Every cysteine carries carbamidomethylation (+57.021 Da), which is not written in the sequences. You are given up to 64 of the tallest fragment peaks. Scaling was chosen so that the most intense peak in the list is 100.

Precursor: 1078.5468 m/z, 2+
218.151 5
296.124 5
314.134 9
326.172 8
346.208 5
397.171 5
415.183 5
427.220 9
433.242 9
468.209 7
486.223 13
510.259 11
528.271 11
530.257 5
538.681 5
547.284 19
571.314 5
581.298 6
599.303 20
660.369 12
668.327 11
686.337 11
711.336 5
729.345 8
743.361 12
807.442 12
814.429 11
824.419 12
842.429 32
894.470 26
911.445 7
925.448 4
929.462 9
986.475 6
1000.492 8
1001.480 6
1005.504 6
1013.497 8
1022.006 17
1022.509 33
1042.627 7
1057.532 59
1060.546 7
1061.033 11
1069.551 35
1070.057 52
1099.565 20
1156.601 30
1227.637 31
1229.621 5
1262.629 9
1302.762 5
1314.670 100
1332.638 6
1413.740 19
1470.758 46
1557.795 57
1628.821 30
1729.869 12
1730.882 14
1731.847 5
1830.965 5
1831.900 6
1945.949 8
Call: LPDTTASGVSAVYSFLNSQAK (prob. 99%)
Modifications: none | Calculated mass: 2155.0797 Da | Error: -0.3 ppm | Bond coverage: 19 of 20 | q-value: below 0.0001 | Taxon: Ferrimicrobium acidiphilum | Measured neutral mass: 2155.079 Da | Specificity: one end was not made by the enzyme | Order not shown by the fragments: A20-K21
Annotated peaks: y2+ (218.15), internal-PDT-H2O (296.12), internal-PDT (314.13), b3+ (326.17), y3+ (346.21), internal-PDTT (415.18), b4+ (427.22), y4+ (433.24), internal-PDTTA (486.22), b5-H2O+ (510.26), b5+ (528.27), y5-NH3+ (530.26), y5+ (547.28), a6+ (571.31), b6-H2O+ (581.30), b6+ (599.30), y6+ (660.37), b7-H2O+ (668.33), b7+ (686.34), b8+ (743.36), y7+ (807.44), a9+ (814.43), b9-H2O+ (824.42), b9+ (842.43), y8+ (894.47), b10-H2O+ (911.45), b10+ (929.46), b11+ (1000.49), y20-NH3++ (1013.50), y20++ (1022.01), y20++ 13C (1022.51), y9+ (1057.53), precursor-H2O++ (1069.55), precursor-H2O++ 13C (1070.06), b12+ (1099.57), y10+ (1156.60), y11+ (1227.64), b13+ (1262.63), y12+ (1314.67), y13+ (1413.74), y14+ (1470.76), y15+ (1557.80), y16+ (1628.82), y17+ (1729.87), y17+ 13C (1730.88), y19+ (1945.95)

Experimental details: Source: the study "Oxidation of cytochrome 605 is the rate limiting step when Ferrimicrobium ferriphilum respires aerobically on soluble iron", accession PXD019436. Species: Ferrimicrobium acidiphilum DSM 19497. Recorded for this sample: strain: DSM 19497; material: cells. enzyme=trypsin. Instrument: Orbitrap Fusion, HCD.